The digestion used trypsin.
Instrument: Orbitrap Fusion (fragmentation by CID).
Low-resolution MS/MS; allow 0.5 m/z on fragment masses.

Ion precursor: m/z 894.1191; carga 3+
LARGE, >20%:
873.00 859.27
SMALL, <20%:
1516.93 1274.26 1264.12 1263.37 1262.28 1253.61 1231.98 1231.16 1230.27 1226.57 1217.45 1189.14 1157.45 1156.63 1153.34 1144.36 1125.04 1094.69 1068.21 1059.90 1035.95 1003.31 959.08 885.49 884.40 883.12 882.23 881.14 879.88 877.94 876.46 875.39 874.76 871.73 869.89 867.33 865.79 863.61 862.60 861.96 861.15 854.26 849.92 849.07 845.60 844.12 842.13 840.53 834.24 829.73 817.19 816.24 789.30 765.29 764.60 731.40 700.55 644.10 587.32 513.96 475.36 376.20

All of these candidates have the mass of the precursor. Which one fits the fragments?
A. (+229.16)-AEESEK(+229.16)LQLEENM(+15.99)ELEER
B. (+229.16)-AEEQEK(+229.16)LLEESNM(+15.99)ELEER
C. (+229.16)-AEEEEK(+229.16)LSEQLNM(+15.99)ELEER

B, (+229.16)-AEEQEK(+229.16)LLEESNM(+15.99)ELEER.

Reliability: 98%
Fragment matches: 644.10 (b7++); 700.55 (b8++); 829.73 (b10++); 873.00 (b11++); 1068.21 (b14++); 1189.14 (b16++); 1253.61 (b17++)